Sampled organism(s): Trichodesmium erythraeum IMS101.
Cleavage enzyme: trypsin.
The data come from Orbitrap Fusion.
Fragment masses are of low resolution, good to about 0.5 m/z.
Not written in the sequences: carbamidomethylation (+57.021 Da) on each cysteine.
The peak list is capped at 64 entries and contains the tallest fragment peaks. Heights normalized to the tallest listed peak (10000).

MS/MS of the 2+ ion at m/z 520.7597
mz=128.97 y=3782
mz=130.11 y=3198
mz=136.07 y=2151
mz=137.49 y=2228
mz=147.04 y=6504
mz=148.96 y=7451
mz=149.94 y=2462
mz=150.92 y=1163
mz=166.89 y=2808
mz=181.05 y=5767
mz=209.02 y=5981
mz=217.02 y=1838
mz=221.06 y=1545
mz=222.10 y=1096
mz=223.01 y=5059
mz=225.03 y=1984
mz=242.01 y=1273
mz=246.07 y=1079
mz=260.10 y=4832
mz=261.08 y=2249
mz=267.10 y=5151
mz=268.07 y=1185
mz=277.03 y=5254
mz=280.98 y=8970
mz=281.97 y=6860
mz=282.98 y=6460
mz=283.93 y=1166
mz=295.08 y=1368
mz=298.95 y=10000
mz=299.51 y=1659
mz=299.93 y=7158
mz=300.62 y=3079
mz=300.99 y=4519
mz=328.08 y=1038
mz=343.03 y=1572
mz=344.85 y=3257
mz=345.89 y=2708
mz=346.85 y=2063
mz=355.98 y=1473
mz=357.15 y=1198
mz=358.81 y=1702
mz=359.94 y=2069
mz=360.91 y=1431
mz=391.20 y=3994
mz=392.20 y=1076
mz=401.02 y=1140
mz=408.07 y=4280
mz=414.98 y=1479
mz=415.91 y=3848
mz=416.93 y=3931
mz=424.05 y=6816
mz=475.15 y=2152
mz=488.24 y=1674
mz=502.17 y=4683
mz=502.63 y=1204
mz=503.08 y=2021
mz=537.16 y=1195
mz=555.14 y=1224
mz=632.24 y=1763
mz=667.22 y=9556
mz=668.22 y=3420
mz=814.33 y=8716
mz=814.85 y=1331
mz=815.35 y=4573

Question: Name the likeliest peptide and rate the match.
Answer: EPFFEMLK
Chance of being right: 99%
Other contenders: none close

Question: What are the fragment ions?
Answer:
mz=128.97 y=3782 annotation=unknown
mz=130.11 y=3198 annotation=unknown
mz=136.07 y=2151 annotation=unknown
mz=137.49 y=2228 annotation=unknown
mz=147.04 y=6504 annotation=y1
mz=148.96 y=7451 annotation=unknown
mz=149.94 y=2462 annotation=unknown
mz=150.92 y=1163 annotation=unknown
mz=166.89 y=2808 annotation=unknown
mz=181.05 y=5767 annotation=unknown
mz=209.02 y=5981 annotation=b2-H2O
mz=217.02 y=1838 annotation=unknown
mz=221.06 y=1545 annotation=unknown
mz=222.10 y=1096 annotation=unknown
mz=223.01 y=5059 annotation=unknown
mz=225.03 y=1984 annotation=unknown
mz=242.01 y=1273 annotation=unknown
mz=246.07 y=1079 annotation=unknown
mz=260.10 y=4832 annotation=y2
mz=261.08 y=2249 annotation=unknown
mz=267.10 y=5151 annotation=unknown
mz=268.07 y=1185 annotation=unknown
mz=277.03 y=5254 annotation=unknown
mz=280.98 y=8970 annotation=unknown
mz=281.97 y=6860 annotation=unknown
mz=282.98 y=6460 annotation=unknown
mz=283.93 y=1166 annotation=unknown
mz=295.08 y=1368 annotation=unknown
mz=298.95 y=10000 annotation=unknown
mz=299.51 y=1659 annotation=unknown
mz=299.93 y=7158 annotation=unknown
mz=300.62 y=3079 annotation=unknown
mz=300.99 y=4519 annotation=unknown
mz=328.08 y=1038 annotation=unknown
mz=343.03 y=1572 annotation=unknown
mz=344.85 y=3257 annotation=unknown
mz=345.89 y=2708 annotation=unknown
mz=346.85 y=2063 annotation=unknown
mz=355.98 y=1473 annotation=unknown
mz=357.15 y=1198 annotation=unknown
mz=358.81 y=1702 annotation=unknown
mz=359.94 y=2069 annotation=unknown
mz=360.91 y=1431 annotation=unknown
mz=391.20 y=3994 annotation=y3
mz=392.20 y=1076 annotation=y3 13C
mz=401.02 y=1140 annotation=unknown
mz=408.07 y=4280 annotation=unknown
mz=414.98 y=1479 annotation=unknown
mz=415.91 y=3848 annotation=unknown
mz=416.93 y=3931 annotation=unknown
mz=424.05 y=6816 annotation=unknown
mz=475.15 y=2152 annotation=unknown
mz=488.24 y=1674 annotation=unknown
mz=502.17 y=4683 annotation=unknown
mz=502.63 y=1204 annotation=unknown
mz=503.08 y=2021 annotation=unknown
mz=537.16 y=1195 annotation=unknown
mz=555.14 y=1224 annotation=unknown
mz=632.24 y=1763 annotation=b5-H2O
mz=667.22 y=9556 annotation=y5
mz=668.22 y=3420 annotation=y5 13C
mz=814.33 y=8716 annotation=y6
mz=814.85 y=1331 annotation=unknown
mz=815.35 y=4573 annotation=unknown

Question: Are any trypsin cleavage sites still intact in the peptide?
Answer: The peptide contains none.

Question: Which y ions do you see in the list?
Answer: y1, y2, y3, y5 and y6.

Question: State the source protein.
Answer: Peptidase M16C associated (Tery_1179, Q116N7), residues 90 to 97.

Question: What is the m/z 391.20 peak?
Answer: The m/z 391.20 peak is y3, meaning the last 3 residues (MLK), charge 1+.